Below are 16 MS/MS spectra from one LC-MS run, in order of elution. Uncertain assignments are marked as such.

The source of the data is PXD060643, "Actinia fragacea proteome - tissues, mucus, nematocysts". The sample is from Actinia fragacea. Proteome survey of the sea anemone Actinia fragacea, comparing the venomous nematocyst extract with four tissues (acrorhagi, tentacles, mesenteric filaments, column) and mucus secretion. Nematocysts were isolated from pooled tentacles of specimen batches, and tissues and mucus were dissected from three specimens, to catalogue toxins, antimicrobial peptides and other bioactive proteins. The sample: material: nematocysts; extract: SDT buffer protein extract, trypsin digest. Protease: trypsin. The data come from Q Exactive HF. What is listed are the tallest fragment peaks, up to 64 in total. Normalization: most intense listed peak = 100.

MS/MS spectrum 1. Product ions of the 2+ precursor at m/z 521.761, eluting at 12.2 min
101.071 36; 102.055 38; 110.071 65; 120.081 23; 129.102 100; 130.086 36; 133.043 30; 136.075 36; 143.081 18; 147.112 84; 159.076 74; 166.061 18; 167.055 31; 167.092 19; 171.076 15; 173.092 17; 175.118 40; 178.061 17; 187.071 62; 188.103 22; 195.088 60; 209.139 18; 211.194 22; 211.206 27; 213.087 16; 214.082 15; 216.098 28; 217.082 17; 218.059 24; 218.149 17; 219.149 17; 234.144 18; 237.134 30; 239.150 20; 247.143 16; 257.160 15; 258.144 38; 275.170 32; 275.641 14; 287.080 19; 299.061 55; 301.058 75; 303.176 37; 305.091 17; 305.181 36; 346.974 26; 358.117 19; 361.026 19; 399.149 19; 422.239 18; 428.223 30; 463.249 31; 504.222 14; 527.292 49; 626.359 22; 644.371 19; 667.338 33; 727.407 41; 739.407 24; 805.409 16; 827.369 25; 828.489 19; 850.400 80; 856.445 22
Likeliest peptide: DAETVVGSHK
Match confidence: high
Lower-ranked matches: nothing close
PTMs: none | Backbone bonds with an ion: 6 of 9 | Observed mass: 1041.507 Da
Explained peaks:
- 129.102: y(1)-18
- 147.112: y(1)
- 159.076: a(2)
- 110.071: imm H
- 187.071: b(2)
- 527.292: y(5)
- 727.407: y(7)
- 102.055: imm E
- 130.086: y(1)-17
- 428.223: y(4)
- 626.359: y(6)
- 856.445: y(8)
- 399.149: b(4)-18

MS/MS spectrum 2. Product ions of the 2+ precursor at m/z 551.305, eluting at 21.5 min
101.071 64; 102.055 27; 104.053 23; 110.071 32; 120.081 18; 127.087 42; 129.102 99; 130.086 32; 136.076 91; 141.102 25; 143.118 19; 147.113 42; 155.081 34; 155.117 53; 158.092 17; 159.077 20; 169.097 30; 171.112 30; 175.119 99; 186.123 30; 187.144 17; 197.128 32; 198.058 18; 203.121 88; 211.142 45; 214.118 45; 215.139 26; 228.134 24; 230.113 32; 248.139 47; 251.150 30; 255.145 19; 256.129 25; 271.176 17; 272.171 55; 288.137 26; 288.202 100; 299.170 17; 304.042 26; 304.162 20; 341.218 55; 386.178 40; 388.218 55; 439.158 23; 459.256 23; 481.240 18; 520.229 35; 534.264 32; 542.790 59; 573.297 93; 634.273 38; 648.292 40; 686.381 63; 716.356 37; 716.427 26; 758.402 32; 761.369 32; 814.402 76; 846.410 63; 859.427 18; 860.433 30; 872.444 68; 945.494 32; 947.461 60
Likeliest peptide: RNDVTVELR
Match confidence: low
Lower-ranked matches: nothing close
Observed mass: 1100.595 Da
Explained peaks:
- 288.202: y(2)
- 175.119: y(1)
- 814.402: b(7)
- 542.790: precursor-17^2
- 386.178: b(3)
- 945.494: y(8)
- 102.055: imm E
- 716.427: y(6)
- 271.176: y(2)-17
- 158.092: y(1)-17
Looks chimeric with: VMGVEQAPSGK, charge 2, m/z 551.78; its peaks: y(1) 147.113, b(3) 288.137, y(4) 388.218, y(5) 459.256, y(7) 716.356, y(9) 872.444

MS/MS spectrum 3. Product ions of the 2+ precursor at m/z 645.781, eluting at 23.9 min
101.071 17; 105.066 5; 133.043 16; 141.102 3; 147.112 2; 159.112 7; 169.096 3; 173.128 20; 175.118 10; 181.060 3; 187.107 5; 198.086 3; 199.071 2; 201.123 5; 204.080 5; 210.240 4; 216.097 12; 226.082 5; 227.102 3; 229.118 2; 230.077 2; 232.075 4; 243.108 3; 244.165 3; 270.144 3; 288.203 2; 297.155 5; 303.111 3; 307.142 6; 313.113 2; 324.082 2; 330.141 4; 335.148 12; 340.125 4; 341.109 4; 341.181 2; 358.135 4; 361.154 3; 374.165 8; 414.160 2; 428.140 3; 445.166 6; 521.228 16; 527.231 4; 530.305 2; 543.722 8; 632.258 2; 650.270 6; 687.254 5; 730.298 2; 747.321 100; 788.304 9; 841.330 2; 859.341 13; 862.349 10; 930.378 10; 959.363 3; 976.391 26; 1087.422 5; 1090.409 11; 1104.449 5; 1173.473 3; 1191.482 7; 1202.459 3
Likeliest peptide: NTNDVMNEEPK
Match confidence: moderate
Lower-ranked matches: nothing close
Observed mass: 1289.547 Da
Explained peaks:
- 216.097: b(2)
- 445.166: b(4)
- 330.141: b(3)
- 428.140: b(4)-17
- 198.086: b(2)-18
- 244.165: y(2)
- 730.298: y(6)-17
- 199.071: b(2)-17
- 313.113: b(3)-17
- 147.112: y(1)

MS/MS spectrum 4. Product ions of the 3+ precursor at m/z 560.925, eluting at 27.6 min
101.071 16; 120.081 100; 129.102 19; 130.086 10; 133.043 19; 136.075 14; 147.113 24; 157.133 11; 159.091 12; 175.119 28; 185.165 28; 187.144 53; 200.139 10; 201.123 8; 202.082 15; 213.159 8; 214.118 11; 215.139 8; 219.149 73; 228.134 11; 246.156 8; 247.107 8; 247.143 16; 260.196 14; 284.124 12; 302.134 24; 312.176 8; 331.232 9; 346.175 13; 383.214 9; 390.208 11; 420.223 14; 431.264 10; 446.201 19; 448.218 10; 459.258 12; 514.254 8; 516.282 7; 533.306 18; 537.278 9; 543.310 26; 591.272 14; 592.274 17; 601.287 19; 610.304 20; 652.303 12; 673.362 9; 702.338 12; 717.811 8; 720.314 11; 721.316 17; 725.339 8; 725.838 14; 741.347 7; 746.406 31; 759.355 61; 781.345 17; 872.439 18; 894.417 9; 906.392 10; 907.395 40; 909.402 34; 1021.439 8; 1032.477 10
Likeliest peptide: no peptide assigned
Observed mass: 1679.753 Da

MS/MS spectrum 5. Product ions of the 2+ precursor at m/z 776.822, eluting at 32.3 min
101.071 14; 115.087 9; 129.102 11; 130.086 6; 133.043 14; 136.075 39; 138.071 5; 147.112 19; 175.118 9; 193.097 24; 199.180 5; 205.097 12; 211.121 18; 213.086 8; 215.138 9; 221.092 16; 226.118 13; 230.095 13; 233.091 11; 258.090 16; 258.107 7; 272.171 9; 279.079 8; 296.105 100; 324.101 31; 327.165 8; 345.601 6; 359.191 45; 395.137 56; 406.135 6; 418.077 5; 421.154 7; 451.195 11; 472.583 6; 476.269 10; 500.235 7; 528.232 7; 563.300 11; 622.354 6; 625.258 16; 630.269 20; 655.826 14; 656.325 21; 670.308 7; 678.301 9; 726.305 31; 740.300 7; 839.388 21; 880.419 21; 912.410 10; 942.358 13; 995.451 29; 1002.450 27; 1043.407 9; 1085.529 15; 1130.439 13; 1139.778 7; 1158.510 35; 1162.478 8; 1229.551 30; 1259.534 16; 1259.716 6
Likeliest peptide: none found
Observed mass: 1551.629 Da

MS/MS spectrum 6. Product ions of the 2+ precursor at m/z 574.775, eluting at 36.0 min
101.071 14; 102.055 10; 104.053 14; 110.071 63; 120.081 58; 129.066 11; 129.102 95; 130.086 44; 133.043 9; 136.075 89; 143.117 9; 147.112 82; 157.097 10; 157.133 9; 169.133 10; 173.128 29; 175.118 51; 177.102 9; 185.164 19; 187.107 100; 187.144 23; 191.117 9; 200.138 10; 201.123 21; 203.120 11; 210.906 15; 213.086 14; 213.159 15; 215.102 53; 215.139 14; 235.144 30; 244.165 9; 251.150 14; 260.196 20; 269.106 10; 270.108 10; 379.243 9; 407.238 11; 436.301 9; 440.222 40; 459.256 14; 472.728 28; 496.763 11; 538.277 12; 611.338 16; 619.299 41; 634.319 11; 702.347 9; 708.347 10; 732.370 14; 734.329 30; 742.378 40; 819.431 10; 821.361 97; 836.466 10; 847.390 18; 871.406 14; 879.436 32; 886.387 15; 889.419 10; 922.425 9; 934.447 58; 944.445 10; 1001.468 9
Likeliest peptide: no reliable match
Observed mass: 1147.535 Da

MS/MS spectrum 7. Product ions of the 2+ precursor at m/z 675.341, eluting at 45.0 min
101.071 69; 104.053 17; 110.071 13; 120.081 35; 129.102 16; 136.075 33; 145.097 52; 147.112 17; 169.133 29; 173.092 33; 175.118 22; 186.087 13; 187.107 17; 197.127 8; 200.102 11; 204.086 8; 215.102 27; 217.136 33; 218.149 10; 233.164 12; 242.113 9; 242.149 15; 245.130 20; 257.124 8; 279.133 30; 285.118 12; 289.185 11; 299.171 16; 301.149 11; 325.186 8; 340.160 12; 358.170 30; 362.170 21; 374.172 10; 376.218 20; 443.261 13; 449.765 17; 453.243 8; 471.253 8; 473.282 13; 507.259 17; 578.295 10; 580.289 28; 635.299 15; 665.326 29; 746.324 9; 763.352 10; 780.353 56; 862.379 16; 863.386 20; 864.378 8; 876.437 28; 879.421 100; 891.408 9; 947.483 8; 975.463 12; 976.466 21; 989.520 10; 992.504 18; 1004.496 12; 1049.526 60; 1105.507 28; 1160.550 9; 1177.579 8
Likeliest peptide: no peptide assigned
Observed mass: 1348.667 Da

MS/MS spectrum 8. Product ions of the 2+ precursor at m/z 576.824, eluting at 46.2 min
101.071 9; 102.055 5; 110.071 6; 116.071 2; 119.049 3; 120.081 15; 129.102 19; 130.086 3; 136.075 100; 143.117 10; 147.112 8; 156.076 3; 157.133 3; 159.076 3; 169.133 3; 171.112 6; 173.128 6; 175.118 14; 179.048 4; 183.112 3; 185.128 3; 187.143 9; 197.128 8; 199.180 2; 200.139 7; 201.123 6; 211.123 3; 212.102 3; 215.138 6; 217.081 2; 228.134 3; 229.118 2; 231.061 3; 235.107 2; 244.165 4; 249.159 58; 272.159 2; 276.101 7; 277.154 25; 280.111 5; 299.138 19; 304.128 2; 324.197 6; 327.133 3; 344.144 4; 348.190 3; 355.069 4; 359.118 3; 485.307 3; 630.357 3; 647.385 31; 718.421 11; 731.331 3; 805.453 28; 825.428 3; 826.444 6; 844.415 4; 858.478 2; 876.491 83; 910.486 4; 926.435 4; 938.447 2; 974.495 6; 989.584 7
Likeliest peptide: no reliable match
Observed mass: 1151.633 Da

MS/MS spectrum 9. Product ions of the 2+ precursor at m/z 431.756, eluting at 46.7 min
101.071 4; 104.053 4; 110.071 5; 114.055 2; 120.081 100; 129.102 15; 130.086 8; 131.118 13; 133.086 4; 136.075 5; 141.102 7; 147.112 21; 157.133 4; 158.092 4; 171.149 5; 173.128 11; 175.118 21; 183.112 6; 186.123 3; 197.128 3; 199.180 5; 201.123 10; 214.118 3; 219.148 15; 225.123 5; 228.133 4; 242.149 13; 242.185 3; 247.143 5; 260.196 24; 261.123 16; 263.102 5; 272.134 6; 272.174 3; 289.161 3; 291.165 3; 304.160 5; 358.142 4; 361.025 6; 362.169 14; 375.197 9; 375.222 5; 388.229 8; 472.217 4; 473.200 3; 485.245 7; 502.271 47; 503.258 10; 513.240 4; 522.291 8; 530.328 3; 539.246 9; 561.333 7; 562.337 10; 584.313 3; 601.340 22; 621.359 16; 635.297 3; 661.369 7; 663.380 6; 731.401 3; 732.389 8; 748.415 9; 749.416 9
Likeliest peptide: IQVFDIK
Match confidence: very high
Lower-ranked matches: nothing close
PTMs: none | Backbone bonds with an ion: 6 of 6 | Observed mass: 861.497 Da
Explained peaks:
- 120.081: imm F
- 260.196: y(2)
- 147.112: y(1)
- 621.359: y(5)
- 129.102: y(1)-18
- 362.169: internal VFD
- 242.149: b(2)
- 749.416: y(6)
- 130.086: y(1)-17
- 732.389: y(6)-17
- 522.291: y(4)
- 375.222: y(3)
- 225.123: b(2)-17
- 101.071: imm Q
- 731.401: y(6)-18
- 242.185: y(2)-18

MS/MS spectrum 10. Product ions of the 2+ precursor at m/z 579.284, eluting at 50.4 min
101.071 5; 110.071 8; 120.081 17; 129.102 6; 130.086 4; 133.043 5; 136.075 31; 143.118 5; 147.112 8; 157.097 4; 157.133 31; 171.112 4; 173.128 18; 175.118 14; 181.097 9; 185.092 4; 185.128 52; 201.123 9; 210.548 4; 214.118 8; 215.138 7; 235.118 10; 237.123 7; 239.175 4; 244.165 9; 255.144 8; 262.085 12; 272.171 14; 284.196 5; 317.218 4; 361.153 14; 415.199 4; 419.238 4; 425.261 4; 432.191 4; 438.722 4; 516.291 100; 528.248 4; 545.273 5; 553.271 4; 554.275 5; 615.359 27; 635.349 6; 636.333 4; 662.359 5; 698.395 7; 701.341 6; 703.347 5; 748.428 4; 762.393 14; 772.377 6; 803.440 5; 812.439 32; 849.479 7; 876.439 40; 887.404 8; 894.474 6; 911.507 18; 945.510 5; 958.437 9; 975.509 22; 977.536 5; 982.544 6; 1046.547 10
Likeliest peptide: no reliable match
Observed mass: 1156.553 Da

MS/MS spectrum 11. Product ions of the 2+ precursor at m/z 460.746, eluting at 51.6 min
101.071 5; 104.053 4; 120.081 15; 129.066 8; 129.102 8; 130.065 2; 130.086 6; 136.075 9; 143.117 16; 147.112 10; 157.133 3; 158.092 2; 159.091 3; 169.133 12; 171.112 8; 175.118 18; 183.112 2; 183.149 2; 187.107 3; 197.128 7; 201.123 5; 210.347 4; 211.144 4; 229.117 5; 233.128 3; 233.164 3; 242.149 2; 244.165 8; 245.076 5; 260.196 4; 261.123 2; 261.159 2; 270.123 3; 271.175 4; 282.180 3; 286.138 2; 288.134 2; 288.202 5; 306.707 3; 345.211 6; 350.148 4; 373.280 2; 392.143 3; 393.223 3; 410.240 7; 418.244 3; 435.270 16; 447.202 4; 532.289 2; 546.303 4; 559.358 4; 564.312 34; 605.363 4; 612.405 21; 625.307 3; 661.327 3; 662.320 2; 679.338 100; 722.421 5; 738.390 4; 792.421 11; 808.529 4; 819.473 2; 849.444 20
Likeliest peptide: QLFDELR
Match confidence: low
Lower-ranked matches: nothing close
Observed mass: 919.477 Da
Explained peaks:
- 679.338: y(5)
- 175.118: y(1)
- 120.081: imm F
- 792.421: y(6)
- 288.202: y(2)
- 101.071: a(1)
- 271.175: y(2)-17
- 661.327: y(5)-18
- 392.143: internal FDE
- 242.149: b(2)
- 158.092: y(1)-17

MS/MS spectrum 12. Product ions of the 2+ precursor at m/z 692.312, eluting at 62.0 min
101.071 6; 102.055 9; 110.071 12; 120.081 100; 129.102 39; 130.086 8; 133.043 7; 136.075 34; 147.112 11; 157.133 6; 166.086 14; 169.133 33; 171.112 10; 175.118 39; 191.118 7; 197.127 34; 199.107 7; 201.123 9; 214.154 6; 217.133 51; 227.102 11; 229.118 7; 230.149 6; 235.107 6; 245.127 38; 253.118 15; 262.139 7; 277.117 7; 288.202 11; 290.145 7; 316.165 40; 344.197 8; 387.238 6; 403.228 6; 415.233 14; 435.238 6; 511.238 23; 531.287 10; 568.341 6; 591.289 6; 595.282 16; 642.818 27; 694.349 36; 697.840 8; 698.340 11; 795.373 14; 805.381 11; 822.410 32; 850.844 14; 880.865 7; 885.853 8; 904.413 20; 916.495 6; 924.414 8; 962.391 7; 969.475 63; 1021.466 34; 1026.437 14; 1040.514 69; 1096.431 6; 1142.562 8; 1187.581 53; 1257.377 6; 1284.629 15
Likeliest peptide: unknown
Observed mass: 1382.609 Da
Seems to contain ions of: VPFAFQYQLDR, charge 2, m/z 692.36; its peaks: y(1) 175.118, b(2) 197.127, y(2) 290.145, b(3) 344.197, y(3) 403.228, b(4) 415.233, y(4) 531.287, y(5) 694.349, y(6) 822.410, y(7) 969.475, y(8) 1040.514, y(9) 1187.581, y(10) 1284.629

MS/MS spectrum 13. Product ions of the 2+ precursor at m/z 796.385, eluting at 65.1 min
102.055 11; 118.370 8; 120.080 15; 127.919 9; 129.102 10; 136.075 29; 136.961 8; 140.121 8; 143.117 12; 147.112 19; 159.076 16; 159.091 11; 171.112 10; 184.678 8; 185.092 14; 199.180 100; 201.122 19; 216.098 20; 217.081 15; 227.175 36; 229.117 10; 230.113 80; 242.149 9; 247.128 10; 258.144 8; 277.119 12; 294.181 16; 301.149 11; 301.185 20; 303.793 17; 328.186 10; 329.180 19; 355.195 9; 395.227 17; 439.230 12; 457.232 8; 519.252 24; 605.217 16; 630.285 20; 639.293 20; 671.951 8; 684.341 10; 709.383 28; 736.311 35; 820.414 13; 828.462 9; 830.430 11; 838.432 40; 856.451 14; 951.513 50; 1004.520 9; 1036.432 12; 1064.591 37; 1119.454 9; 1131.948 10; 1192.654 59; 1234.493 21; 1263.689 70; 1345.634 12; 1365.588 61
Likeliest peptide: LLSELYHPNDYDL
Match confidence: low
Lower-ranked matches: nothing close
Observed mass: 1590.755 Da
Explained peaks:
- 199.180: a(2)
- 1365.588: y(11)
- 227.175: b(2)
- 736.311: y(6)
- 136.075: imm Y
- 605.217: internal PNDYD
- 856.451: b(7)
- 1036.432: y(8)
- 1345.634: b(11)
- 102.055: imm E
- 229.117: y(2)-18
- 247.128: y(2)
- 828.462: a(7)

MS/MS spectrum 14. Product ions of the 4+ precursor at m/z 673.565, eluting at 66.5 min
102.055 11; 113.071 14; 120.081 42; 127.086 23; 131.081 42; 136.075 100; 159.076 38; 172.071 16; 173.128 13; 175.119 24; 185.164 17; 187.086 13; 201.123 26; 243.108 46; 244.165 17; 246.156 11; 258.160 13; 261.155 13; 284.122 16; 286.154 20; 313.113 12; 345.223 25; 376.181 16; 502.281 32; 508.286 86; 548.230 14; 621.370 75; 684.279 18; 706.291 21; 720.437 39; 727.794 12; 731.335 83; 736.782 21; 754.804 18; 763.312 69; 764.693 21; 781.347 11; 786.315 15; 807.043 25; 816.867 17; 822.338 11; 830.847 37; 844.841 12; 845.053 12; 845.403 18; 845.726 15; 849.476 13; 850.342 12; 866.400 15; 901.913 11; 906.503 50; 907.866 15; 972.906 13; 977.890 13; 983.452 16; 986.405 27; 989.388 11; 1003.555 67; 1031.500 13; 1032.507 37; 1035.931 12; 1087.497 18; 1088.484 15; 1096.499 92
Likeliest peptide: no peptide assigned
Observed mass: 2690.231 Da

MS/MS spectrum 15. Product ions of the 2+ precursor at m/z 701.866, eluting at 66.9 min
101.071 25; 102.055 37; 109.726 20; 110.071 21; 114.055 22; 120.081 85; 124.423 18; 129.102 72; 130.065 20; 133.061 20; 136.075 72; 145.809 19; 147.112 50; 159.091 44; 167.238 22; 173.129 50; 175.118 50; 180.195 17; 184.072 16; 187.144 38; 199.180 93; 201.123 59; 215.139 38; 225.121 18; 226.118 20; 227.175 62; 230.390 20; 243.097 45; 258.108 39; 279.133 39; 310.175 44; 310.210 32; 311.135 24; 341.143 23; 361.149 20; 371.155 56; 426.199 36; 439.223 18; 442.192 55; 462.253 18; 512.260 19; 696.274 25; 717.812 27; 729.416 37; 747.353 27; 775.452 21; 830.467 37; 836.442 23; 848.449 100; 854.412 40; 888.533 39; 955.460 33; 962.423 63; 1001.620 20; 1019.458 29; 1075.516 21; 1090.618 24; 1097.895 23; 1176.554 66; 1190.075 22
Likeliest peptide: LLTLSC[Carbamidomethyl]LYEYK
Match confidence: high
Lower-ranked matches: nothing close
PTMs: carbamidomethylation on C6 | Backbone bonds with an ion: 6 of 10 | Observed mass: 1401.717 Da
Explained peaks:
- 199.180: a(2)
- 129.102: y(1)-18
- 136.075: imm Y
- 1176.554: y(9)
- 962.423: y(7)
- 227.175: b(2)
- 147.112: y(1)
- 310.175: y(2)
- 102.055: imm E
- 310.210: b(3)-18
- 1075.516: y(8)
- 439.223: y(3)

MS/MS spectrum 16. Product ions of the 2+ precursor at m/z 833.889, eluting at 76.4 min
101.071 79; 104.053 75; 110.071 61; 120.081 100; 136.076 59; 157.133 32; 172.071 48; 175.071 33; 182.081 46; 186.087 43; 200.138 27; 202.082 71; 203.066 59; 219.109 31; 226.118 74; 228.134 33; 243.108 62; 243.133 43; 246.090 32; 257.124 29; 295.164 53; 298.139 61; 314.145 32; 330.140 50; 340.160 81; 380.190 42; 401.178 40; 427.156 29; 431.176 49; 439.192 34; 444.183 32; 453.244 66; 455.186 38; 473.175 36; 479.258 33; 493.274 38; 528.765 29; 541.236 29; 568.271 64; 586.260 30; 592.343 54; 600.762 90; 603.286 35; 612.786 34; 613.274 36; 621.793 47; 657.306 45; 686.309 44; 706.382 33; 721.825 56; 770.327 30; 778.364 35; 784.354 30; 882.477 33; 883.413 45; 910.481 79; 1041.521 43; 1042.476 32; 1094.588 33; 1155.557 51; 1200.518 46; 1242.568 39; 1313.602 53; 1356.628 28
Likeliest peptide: DSIDPQNIFGNGNLY
Match confidence: high
Lower-ranked matches: nothing close
PTMs: none | Backbone bonds with an ion: 6 of 14 | Observed mass: 1665.763 Da
Explained peaks:
- 120.081: imm F
- 101.071: imm Q
- 298.139: b(3)-18
- 203.066: b(2)
- 136.076: imm Y
- 295.164: y(2)
- 431.176: b(4)
- 182.081: y(1)
- 883.413: b(8)
- 175.071: a(2)
- 770.327: b(7)
- 784.354: y(7)